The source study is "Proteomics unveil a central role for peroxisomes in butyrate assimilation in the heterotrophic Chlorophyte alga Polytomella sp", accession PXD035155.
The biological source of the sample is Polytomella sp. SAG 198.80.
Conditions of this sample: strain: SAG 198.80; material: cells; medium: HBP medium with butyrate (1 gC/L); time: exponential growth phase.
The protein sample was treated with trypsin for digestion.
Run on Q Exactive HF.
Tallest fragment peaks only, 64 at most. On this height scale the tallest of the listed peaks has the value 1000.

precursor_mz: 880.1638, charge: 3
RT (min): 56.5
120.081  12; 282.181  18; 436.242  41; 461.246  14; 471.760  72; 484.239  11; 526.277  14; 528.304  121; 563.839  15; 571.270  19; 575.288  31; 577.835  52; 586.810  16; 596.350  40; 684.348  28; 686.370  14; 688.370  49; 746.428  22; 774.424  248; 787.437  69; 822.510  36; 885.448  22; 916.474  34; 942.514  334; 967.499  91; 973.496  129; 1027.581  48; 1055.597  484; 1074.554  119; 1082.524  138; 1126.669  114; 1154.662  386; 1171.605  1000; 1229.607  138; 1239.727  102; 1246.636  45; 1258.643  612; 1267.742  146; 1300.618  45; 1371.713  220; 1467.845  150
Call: RFNVSGIPALVLLSPTGEVLNTNAR
Match confidence: firm, 99%
Close rivals: none in contention
PTMs: none; Formula: C117H196N34O35; Precursor mass error: +3.5 ppm; Bonds covered: 15 of 24; Neutral mass: 2637.470 Da
Ion assignments: immonium F = 120.081, internal IPA = 282.181, b8²⁺ = 436.242, y4 = 461.246, b9²⁺ = 471.760, internal PTGEV = 484.239, b10²⁺ = 528.304, y5 = 575.288, b11²⁺ = 577.835, y13²⁺ = 686.370, y6 = 688.370, a7 = 746.428, b7 = 774.424, y7 = 787.437, y8 = 916.474, b9 = 942.514, y9 = 973.496, b10 = 1055.597, y10 = 1074.554, a11 = 1126.669, b11 = 1154.662, y11 = 1171.605, y12 = 1258.643, b12 = 1267.742, y13 = 1371.713, b14 = 1467.845